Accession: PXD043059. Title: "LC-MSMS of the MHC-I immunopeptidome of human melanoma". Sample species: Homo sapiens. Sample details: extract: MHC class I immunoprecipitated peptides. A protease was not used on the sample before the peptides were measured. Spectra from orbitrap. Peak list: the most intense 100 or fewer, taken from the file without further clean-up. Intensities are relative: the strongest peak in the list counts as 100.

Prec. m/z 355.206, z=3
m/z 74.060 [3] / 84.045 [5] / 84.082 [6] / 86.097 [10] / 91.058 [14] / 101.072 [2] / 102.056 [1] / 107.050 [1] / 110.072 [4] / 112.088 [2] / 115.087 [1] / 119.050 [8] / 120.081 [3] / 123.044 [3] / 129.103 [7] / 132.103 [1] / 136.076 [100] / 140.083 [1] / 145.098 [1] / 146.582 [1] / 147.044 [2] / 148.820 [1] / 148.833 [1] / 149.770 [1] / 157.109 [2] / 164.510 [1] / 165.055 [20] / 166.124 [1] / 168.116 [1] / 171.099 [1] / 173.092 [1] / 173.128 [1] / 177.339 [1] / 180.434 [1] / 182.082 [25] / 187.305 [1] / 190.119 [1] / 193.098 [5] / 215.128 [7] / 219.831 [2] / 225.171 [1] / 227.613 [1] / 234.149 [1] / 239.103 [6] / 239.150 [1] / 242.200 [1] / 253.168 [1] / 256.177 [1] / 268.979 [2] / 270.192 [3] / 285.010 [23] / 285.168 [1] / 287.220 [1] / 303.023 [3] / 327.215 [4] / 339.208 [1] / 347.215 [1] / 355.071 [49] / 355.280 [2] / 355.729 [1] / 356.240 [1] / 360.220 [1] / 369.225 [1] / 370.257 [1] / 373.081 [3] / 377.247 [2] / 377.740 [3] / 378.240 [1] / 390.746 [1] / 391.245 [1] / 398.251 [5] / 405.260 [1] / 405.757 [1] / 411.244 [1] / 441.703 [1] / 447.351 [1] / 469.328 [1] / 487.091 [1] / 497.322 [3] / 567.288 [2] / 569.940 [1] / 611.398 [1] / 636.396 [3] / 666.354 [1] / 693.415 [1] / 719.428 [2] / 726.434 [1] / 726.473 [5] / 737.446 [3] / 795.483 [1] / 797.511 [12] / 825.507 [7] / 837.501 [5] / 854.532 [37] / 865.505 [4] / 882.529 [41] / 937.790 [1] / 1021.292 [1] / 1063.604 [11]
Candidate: RLQVRTAGY
How sure: near certain, 99%
Theoretical neutral mass: 1062.5934 Da
Bonds covered: 7 of 8
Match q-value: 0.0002
Protein match: DBH-like monooxygenase protein 1 (MOXD1, Q6UVY6)
Position in protein: 51-59
Protein's organism: Homo sapiens
Observed mass: 1062.596 Da
Peak labels: 182.08 y1 | 239.10 y2 | 567.29 y5 | 666.35 y6 | 270.19 b2 | 398.25 b3 | 497.32 b4 | 327.22 b5++ | 377.74 b6++ | 825.51 b7 | 882.53 b8 | 253.17 b2-NH3 | 636.40 b5-NH3 | 737.45 b6-NH3 | 369.23 b6-NH3++ | 865.51 b8-NH3 | 242.20 a2 | 370.26 a3 | 469.33 a4 | 797.51 a7 | 854.53 a8 | 1063.60 p | 145.10 internal-TA-CO | 173.09 internal-TA | 256.18 internal-VR | 74.06 Imm-T | 84.05 Imm-Q-NH3 | 86.10 Imm-L/I | 101.07 Imm-Q | 112.09 Imm-R-NH3 | 136.08 Imm-Y | 378.24 b6++ iso1